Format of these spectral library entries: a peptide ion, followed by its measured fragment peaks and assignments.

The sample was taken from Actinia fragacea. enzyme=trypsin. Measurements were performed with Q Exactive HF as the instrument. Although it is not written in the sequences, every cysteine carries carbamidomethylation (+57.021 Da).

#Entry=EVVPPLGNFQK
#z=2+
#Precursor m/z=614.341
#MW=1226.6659
101.071: I = 45 = Imm-Q
102.055: I = 50 = a1
110.071: I = 47
116.071: I = 21
120.081: I = 104 = Imm-F
126.055: I = 25
129.102: I = 125 = y1-18
130.086: I = 53 = y1-17
136.075: I = 56
143.118: I = 24 = internal LG-28
147.112: I = 91 = y1
167.117: I = 22
169.133: I = 65 = internal VP-28
171.112: I = 35 = internal LG
173.092: I = 20
173.128: I = 23
175.118: I = 36
183.112: I = 91
183.149: I = 40 = internal PL-28
185.092: I = 18
197.128: I = 67 = internal VP
201.123: I = 477 = a2
209.934: I = 54
211.107: I = 122 = b2-18
211.143: I = 21 = internal PL
215.139: I = 22
229.117: I = 684 = b2
258.144: I = 25 = y2-17
282.180: I = 28
288.202: I = 37
308.196: I = 25 = internal PPL
310.175: I = 45 = b3-18
328.186: I = 50 = b3
365.217: I = 22 = internal PPLG
402.222: I = 212 = y7^2
422.238: I = 23 = y3
442.236: I = 31 = y8-17^2
450.749: I = 942 = y8^2
479.259: I = 73 = internal PPLGN
512.248: I = 19
527.353: I = 41
573.330: I = 23
593.301: I = 110 = y5
598.332: I = 37
626.327: I = 78 = internal PPLGNF
643.354: I = 33
656.396: I = 18
657.332: I = 20 = internal PLGNFQ
706.383: I = 86 = y6
754.385: I = 85
755.375: I = 34
772.395: I = 91
785.432: I = 19
786.416: I = 24 = y7-17
803.437: I = 439 = y7
842.475: I = 20
882.479: I = 35
883.466: I = 61 = y8-17
900.489: I = 999 = y8
929.503: I = 18
956.510: I = 23
999.559: I = 60 = y9
1058.541: I = 22
1129.576: I = 18
Assignment confidence: near certain, 98%